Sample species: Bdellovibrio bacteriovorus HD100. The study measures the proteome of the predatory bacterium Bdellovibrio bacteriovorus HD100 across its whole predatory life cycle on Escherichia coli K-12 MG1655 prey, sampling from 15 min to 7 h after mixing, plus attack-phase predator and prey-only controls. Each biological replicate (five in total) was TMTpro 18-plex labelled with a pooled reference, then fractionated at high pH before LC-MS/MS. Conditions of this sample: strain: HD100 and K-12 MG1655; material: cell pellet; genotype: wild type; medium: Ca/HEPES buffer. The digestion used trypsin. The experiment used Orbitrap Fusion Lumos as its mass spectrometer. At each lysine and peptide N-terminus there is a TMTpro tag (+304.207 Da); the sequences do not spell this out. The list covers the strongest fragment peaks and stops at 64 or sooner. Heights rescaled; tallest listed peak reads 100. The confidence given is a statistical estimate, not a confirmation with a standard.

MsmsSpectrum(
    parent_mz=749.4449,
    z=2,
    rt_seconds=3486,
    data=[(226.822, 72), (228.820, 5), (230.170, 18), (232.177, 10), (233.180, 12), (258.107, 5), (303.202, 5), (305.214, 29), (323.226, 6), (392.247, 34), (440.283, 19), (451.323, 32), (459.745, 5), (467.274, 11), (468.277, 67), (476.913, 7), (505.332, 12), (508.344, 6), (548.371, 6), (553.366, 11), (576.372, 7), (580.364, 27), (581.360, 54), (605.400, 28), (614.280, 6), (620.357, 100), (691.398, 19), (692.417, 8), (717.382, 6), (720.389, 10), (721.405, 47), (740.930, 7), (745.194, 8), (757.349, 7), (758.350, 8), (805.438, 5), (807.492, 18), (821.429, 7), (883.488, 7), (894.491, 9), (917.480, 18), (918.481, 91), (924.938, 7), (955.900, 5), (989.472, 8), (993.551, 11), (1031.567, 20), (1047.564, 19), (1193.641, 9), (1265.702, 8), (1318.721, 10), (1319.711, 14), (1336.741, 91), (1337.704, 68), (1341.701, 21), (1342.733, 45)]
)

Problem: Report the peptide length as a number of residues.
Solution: It has 8 residues.

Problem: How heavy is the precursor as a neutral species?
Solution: 1496.875 Da. Working: subtract the proton mass 1.00728 from the m/z, then multiply by 2.

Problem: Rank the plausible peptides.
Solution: SLADNLEK
Assignment confidence: firm, 99%
Competing matches: n/a

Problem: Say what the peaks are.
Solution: y1+ (451.323); y2+ (580.364); y4+ (807.492); y6+ (993.551); b1+ (392.247); b2+ (505.332); b3+ (576.372); b4+ (691.398); b5+ (805.438); b7+ (1047.564); a3+ (548.371); precursor-NH3++ (740.930); cleaved tag (305.214)